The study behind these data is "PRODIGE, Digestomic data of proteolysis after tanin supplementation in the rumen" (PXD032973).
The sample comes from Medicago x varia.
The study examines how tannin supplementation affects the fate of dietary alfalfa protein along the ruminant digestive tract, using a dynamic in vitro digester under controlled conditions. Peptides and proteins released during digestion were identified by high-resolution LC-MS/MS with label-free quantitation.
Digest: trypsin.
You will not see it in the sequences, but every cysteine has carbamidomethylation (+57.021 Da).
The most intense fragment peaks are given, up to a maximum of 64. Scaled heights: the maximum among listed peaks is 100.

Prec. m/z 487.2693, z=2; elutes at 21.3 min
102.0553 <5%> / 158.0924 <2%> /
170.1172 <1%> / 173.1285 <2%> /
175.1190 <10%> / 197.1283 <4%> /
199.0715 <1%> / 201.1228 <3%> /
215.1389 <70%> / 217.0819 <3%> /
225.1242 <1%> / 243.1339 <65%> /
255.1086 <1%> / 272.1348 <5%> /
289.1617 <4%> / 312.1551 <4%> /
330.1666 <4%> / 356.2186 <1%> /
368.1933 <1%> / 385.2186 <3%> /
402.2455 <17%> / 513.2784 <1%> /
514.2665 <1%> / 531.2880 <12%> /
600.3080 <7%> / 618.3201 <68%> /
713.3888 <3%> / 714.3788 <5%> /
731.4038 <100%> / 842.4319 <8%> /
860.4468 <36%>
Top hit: IEISELNR, probability 99%
Precursor error: +0.0 ppm | Explained intensity: 98% | Cleavages seen: 7 of 7 | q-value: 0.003 | Neutral mass: 972.524 Da | Order not fixed by the main ion series: none
Ion assignments: 175.1190 y1 | 289.1617 y2 | 402.2455 y3 | 531.2880 y4 | 618.3201 y5 | 731.4038 y6 | 860.4468 y7 | 243.1339 b2 | 356.2186 b3 | 158.0924 y1-NH3 | 272.1348 y2-NH3 | 385.2186 y3-NH3 | 513.2784 y4-H2O | 514.2665 y4-NH3 | 600.3080 y5-H2O | 713.3888 y6-H2O | 714.3788 y6-NH3 | 842.4319 y7-H2O | 225.1242 b2-H2O | 215.1389 a2 | 173.1285 int(IS-CO) | 199.0715 int(SE-H2O) | 201.1228 int(IS) | 217.0819 int(SE) | 312.1551 int(EIS-H2O) | 330.1666 int(EIS) | 102.0553 imm. E